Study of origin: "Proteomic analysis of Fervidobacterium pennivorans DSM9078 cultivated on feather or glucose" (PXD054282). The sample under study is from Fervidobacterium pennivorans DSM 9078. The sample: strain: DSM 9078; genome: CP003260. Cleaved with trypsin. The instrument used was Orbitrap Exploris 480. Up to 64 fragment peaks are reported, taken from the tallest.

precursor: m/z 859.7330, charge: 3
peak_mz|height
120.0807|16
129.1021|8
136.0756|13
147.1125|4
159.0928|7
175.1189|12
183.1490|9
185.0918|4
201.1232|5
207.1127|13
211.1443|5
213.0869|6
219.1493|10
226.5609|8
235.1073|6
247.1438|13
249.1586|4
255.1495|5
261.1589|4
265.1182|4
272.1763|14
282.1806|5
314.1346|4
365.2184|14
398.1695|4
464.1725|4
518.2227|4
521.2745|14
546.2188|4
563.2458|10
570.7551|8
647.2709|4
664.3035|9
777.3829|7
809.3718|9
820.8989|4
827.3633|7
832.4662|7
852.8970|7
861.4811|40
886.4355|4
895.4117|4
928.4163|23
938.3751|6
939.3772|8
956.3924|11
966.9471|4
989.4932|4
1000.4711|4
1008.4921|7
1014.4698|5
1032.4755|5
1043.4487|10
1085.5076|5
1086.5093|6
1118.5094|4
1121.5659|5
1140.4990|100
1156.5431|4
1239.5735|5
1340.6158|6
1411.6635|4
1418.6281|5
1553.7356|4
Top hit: SFDNVTYEPIATVPN(+0.98)TYYYYR
How sure: 99%
Modifications: deamidation on N15; Calculated mass: 2576.1747 Da; Source protein: Uncharacterized protein (Ferpe_1343, H9UD27); Species: Fervidobacterium pennivorans; Measured neutral mass: 2576.177 Da
Peak assignments: 175.1189 = y(1), 928.4163 = y(6), 1043.4487 = y(7), 1140.4990 = y(8), 570.7551 = y(8)++, 1239.5735 = y(9), 1340.6158 = y(10), 1411.6635 = y(11), 235.1073 = b(2), 464.1725 = b(4), 563.2458 = b(5), 664.3035 = b(6), 827.3633 = b(7), 956.3924 = b(8), 546.2188 = b(5)-NH3, 647.2709 = b(6)-NH3, 938.3751 = b(8)-H2O, 939.3772 = b(8)-NH3, 207.1127 = a(2), 183.1490 = int(PI-CO), 185.0918 = int(PN(+0.98)-CO), 201.1232 = int(VT), 211.1443 = int(PI), 213.0869 = int(PN(+0.98)), 265.1182 = int(TY), 282.1806 = int(PIA), 314.1346 = int(PN(+0.98)T), 120.0807 = imm F, 136.0756 = imm Y